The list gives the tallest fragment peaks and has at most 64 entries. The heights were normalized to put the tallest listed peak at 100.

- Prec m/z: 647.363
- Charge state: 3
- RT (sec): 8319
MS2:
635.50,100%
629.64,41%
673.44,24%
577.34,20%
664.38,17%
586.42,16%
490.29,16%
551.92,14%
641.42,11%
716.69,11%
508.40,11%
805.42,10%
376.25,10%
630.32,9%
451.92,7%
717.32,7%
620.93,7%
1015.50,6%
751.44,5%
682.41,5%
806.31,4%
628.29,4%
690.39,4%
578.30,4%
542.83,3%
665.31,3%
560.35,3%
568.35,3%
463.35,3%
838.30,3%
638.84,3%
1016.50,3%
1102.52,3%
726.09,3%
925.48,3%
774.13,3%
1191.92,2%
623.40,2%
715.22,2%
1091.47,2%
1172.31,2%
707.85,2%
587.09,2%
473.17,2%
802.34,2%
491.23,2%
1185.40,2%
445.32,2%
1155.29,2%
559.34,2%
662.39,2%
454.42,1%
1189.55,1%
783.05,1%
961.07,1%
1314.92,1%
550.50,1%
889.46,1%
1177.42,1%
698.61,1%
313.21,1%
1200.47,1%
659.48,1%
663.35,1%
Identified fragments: 376.25: y1; 490.29: y2; 577.34: y3; 664.38: y4; 751.44: y5; 838.30: y6; 925.48: y7; 463.35: y7²⁺; 568.35: y9²⁺; 690.39: b4; 805.42: b5; 1015.50: b7; 508.40: b7²⁺; 1102.52: b8; 551.92: b8²⁺; 638.84: b10²⁺; 682.41: b11²⁺; 726.09: b12²⁺; 560.35: y3-NH3; 542.83: b8-H2O²⁺; 586.42: b9-H2O²⁺; 629.64: b10-H2O²⁺; 673.44: b11-H2O²⁺; 641.42: p-H2O³⁺; 491.23: y2 isotope; 578.30: y3 isotope; 665.31: y4 isotope; 806.31: b5 isotope; 1016.50: b7 isotope
What it could be:
1) (tmt)-SLLFDPLSSSSSNK(tmt), probability 0.99
Mods: a TMT 6/10/11-plex tag on the N-terminus and a TMT 6/10/11-plex tag on K14
Elemental formula: C80[13C]8H144N18[15N]2O28
Theoretical neutral mass: 1939.0668 Da
Intensity explained: 57%
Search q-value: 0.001
Taxon: Homo sapiens
Measured neutral mass: 1939.067 Da
Specificity: one end was not made by the enzyme
Stretches of unproven order: S1-F4, P6-L7

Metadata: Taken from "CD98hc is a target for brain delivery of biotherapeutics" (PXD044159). organism=Homo sapiens. The proteins were cleaved with trypsin. The fragmentation method was CID, and the measurements were made on Orbitrap Fusion. Fragment tolerance: 0.5 m/z.